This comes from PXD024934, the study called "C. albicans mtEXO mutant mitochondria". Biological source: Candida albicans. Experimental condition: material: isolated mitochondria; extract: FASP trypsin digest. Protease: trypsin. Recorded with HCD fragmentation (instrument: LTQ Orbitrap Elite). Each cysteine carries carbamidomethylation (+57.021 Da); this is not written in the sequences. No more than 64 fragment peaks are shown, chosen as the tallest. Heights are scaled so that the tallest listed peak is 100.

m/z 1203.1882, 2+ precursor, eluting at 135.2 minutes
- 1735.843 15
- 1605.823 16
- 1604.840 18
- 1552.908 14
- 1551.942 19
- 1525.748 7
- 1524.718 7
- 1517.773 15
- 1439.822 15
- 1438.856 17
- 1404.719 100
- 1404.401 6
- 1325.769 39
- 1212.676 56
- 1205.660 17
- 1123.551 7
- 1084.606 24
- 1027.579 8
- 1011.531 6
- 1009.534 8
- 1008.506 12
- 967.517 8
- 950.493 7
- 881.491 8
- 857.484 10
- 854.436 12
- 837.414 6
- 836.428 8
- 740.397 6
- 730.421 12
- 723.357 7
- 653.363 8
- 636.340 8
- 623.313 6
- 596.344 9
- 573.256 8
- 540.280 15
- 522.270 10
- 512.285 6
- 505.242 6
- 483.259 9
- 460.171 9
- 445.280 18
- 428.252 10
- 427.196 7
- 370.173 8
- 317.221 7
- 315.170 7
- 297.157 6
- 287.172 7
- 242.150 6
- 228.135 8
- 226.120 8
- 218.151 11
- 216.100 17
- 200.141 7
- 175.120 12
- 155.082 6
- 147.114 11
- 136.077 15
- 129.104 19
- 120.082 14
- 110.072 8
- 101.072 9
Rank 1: SAGVGPASNILIIGAGGLGGNAIQVAK [high, 99%]
Modified residues: none; Molecular formula: C105H181N31O33; Monoisotopic mass: 2404.3438 Da; Cleavages seen: 14 of 26; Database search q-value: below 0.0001; Organism: Candida albicans; Measured neutral mass: 2404.362 Da
Fragment matches: 147.114: y1, 218.151: y2, 317.221: y3, 445.280: y4, 857.484: y9, 1027.579: y11, 1084.606: y12, 1212.676: y14, 1325.769: y15, 1438.856: y16, 1551.942: y17, 216.100: b3, 315.170: b4, 540.280: b7, 854.436: b10, 967.517: b11, 129.104: y1-H2O, 200.141: y2-H2O, 428.252: y4-NH3, 297.157: b4-H2O, 522.270: b7-H2O, 723.357: b9-H2O, 836.428: b10-H2O, 837.414: b10-NH3, 950.493: b11-NH3, 287.172: a4, 512.285: a7, 226.120: int GPA, 228.135: int AGV, 242.150: int IGA, 370.173: int PASN, 483.259: int PASNI, 596.344: int PASNIL, 101.072: imm Q